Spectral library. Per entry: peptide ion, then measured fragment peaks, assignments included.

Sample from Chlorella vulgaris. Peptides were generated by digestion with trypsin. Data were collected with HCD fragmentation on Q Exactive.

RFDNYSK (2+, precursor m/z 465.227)
101.071	15	?
101.108	6	immonium K
102.055	5	?
107.049	6	?
110.071	6	?
112.087	6	immonium R-NH3
113.071	4	?
115.087	4	?
120.081	12	immonium F
129.102	100	y(1)-H2O+
130.086	45	y(1)-NH3+
136.076	85	immonium Y
141.102	4	?
143.118	8	?
147.113	55	y(1)+
157.108	4	?
158.092	7	?
159.077	4	?
169.097	4	?
171.112	6	?
175.118	7	?
183.076	4	?
183.149	5	?
186.087	6	?
187.071	4	?
199.108	9	?
216.134	12	y(2)-H2O+
226.119	7	?
234.144	28	y(2)+
258.109	5	?
259.156	6	?
262.140	5	?
276.169	4	?
294.181	7	?
304.177	6	b(2)+
333.177	6	?
345.223	4	?
386.240	5	?
397.209	4	y(3)+
402.178	5	b(3)-NH3+
419.203	42	b(3)+
456.220	6	precursor-H2O++
456.715	6	precursor-NH3++
505.252	6	a(4)+
511.253	5	y(4)+
516.221	7	b(4)-NH3+
531.291	6	?
533.246	78	b(4)+
630.354	4	?
644.334	4	?
647.299	4	?
651.285	5	?
668.314	42	a(5)+
696.308	27	b(5)+
703.362	9	?
738.318	6	?
746.373	4	?
755.343	18	a(6)+
765.330	6	b(6)-H2O+
766.324	5	?
783.340	17	b(6)+
784.332	8	?
801.355	9	?
802.423	9	?
Conf.: 0.99